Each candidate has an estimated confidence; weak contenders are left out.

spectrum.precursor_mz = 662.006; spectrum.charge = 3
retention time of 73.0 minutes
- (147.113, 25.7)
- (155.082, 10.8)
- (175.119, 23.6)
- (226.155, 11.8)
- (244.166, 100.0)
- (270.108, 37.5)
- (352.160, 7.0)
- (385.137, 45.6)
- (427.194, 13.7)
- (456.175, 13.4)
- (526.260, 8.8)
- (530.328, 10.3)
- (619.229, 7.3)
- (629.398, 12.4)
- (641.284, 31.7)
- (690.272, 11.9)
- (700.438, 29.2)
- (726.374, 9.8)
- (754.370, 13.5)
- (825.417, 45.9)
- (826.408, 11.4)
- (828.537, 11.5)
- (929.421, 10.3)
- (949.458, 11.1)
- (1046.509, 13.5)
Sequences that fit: {"TSTHVDLALPGDDAYALPK": 0.99}
PTMs: none | Formula: C88H138N22O30 | Share of listed intensity explained: 75% | Backbone bonds with an ion: 9 of 18 | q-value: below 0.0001 | Measured neutral mass: 1982.996 Da | Residues whose order the peaks leave open: T1-H4, G11-L17
Marked peaks: y1 147.113, int. PG 155.082, y2-H2O 226.155, y2 244.166, int. PGD 270.108, int. HVD 352.160, int. PGDD 385.137, b4 427.194, b5 526.260, int. PGDDAY 619.229, b6 641.284, a7 726.374, b7 754.370, b8 825.417, y9 949.458, y10 1046.509
Probably co-isolated: KALEEADGDVEKAVEILR [z=3] - y1 175.119, y4 530.328, y5 629.398, y6 700.438, b9 929.421

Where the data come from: organism=Microbacterium sp. LEw-1055. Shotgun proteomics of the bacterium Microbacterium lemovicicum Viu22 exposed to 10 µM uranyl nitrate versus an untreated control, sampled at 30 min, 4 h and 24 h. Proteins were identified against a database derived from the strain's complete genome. The digest was prepared with trypsin. Instrument used: Q Exactive HF.